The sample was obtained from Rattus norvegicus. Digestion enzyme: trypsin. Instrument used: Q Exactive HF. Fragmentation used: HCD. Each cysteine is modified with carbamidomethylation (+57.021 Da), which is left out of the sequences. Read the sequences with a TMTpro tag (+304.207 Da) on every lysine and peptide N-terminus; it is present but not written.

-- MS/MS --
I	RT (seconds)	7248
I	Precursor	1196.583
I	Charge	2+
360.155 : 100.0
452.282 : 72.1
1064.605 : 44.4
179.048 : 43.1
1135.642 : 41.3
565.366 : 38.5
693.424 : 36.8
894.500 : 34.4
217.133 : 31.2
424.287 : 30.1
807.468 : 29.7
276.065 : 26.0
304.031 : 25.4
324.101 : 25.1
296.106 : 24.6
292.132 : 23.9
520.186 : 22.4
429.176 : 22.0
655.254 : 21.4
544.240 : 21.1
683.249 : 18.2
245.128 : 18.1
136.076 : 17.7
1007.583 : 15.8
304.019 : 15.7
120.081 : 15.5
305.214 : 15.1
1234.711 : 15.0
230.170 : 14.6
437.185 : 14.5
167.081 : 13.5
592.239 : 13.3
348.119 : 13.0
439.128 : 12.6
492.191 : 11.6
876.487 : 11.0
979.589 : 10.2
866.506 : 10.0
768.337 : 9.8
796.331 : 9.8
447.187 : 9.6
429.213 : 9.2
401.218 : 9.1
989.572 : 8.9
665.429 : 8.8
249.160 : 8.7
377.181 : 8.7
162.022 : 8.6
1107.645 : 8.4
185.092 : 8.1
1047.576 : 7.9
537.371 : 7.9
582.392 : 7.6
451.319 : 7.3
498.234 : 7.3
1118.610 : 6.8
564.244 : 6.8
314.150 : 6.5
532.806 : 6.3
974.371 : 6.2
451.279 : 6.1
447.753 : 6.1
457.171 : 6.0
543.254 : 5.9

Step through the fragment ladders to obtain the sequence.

The precursor at m/z 1196.583 with charge 2+ has a neutral mass of 2391.151 Da.

y ladder, starting at 19.018 for water plus a proton, read from the C-terminus:
y1 179.048: +160.030 = C(+57.02)
y2 292.132: +113.084 = L/I
y? 974.371: +682.239 = residues left unassigned
MH+ minus the last y ion: 1417.79 = residues left unassigned

b series, read from the N-terminus, starting from a proton (1.007):
b1 452.282: +451.275 = F with the terminal +304.21
b2 565.366: +113.084 = L/I
b3 693.424: +128.058 = Q
b4 807.468: +114.044 = N
b5 894.500: +87.032 = S
b6 1007.583: +113.083 = L/I
b7 1064.605: +57.022 = G
b8 1135.642: +71.037 = A
b9 1234.711: +99.069 = V

The complement of y 974.371 lies 184.08 from b 1234.711: a gap (could be P + S, in either order)

Partial sequence: FLQNSLGAV(184.08 Da)(682.239 Da)LC. I and L are not distinguished.

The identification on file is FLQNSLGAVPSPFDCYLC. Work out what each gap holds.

184.08 = PS (calculated 184.085)
682.239 = PFDC[Carbamidomethyl]Y (calculated 682.242)
Calculated mass 2391.156 Da; observed 2391.151 Da.

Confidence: high
Fragment assignments: 360.155 [int PFD]; 452.282 [b1]; 1064.605 [b7]; 179.048 [y1]; 1135.642 [b8]; 565.366 [b2]; 693.424 [b3]; 894.500 [b5]; 217.133 [int PF-CO]; 424.287 [a1]; 807.468 [b4]; 276.065 [int DC]; 324.101 [int CY]; 296.106 [int CY-CO]; 292.132 [y2]; 520.186 [int PFDC]; 544.240 [int PSPFD]; 683.249 [int PFDCY]; 245.128 [int PF]; 136.076 [immonium Y]; 1007.583 [b6]; 120.081 [immonium F]; 305.214 [whole tag]; 1234.711 [b9]; 437.185 [y3-H2O]; 167.081 [int PS-H2O]; 439.128 [int DCY]; 876.487 [b5-H2O]; 979.589 [a6]; 866.506 [a5]; 796.331 [int PFDCYL]; 447.187 [int SPFD]; 429.213 [int PSPF]; 989.572 [b6-H2O]; 665.429 [a3]; 1107.645 [a8]; 185.092 [int PS]; 1047.576 [b7-NH3]; 537.371 [a2]; 1118.610 [b8-NH3]; 974.371 [y7]